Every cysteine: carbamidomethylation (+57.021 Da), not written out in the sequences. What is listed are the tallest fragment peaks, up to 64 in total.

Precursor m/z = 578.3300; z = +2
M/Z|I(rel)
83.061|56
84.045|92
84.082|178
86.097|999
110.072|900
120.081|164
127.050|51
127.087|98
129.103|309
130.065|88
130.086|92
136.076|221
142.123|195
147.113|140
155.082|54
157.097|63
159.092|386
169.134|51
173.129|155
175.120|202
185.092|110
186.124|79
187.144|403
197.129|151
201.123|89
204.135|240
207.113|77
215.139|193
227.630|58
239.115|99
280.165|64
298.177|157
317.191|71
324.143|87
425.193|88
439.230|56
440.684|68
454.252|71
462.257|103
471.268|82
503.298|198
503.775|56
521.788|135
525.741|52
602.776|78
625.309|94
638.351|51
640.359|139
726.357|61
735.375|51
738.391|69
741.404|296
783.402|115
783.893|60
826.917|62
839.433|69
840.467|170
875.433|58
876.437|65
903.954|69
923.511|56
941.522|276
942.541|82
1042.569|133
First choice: ITTVTHWLGK
ID confidence: secure, 99%
Modifications: none | Explained intensity: 68% | Measured neutral mass: 1154.645 Da
Assignments: [(86.097, "immonium L/I"), (110.072, "immonium H"), (187.144, "a2"), (159.092, "immonium W"), (129.103, "y1-H2O"), (741.404, "y6"), (941.522, "y8"), (204.135, "y2"), (503.298, "y4"), (215.139, "b2"), (84.082, "immonium K-NH3"), (840.467, "y7"), (298.177, "b3-H2O"), (173.129, "TV-CO internal"), (197.129, "b2-H2O"), (147.113, "y1"), (640.359, "y5"), (521.788, "y9++"), (1042.569, "y9"), (462.257, "y8-H2O++"), (239.115, "TH internal"), (130.086, "y1-NH3"), (201.123, "TV internal"), (425.193, "THW internal"), (324.143, "HW internal"), (471.268, "y8++"), (186.124, "y2-H2O"), (923.511, "y8-H2O"), (439.230, "TVTH internal")]

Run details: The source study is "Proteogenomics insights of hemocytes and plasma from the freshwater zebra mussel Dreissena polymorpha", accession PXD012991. The sample was taken from Dreissena polymorpha. Protein cleavage by trypsin. Spectra were acquired on Q Exactive.